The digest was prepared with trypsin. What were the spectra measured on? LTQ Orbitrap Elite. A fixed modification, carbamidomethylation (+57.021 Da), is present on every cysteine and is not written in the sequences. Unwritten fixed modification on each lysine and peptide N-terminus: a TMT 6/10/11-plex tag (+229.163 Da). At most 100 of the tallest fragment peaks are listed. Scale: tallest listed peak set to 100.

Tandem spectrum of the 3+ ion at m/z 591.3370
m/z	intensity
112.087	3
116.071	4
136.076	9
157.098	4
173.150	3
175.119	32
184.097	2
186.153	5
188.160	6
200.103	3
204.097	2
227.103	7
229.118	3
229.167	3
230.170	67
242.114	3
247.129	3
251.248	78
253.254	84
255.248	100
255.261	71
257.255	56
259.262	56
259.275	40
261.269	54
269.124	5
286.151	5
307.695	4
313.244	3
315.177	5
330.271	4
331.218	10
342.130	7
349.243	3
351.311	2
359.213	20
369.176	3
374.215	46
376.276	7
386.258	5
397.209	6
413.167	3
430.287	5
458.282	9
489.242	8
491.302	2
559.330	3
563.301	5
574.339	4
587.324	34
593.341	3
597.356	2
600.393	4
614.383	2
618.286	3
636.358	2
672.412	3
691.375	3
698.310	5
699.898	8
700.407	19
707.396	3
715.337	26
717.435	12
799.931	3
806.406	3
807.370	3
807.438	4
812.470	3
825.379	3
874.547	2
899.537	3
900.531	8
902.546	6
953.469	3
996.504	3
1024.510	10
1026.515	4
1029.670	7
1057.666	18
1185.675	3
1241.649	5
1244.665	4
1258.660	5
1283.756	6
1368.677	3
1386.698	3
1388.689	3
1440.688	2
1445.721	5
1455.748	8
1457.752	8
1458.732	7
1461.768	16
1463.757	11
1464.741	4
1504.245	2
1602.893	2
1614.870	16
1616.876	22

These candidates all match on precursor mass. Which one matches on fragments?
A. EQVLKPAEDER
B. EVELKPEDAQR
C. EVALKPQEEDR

Answer B: EVELKPEDAQR.

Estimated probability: 99%
Labelled peaks: {"175.12": "y1", "374.22": "y3", "489.24": "y4", "618.29": "y5", "715.34": "y6", "1185.68": "y8", "593.34": "y8++", "707.40": "y10++", "359.21": "b1", "458.28": "b2", "587.32": "b3", "700.41": "b4", "1057.67": "b5", "1283.76": "b7", "699.90": "b8++", "286.15": "y2-NH3", "698.31": "y6-NH3", "331.22": "a1", "430.29": "a2", "559.33": "a3", "672.41": "a4", "1029.67": "a5", "342.13": "internal PED", "413.17": "internal PEDA", "600.39": "internal ELK", "112.09": "imm(R-NH3)", "230.17": "cleaved tag"}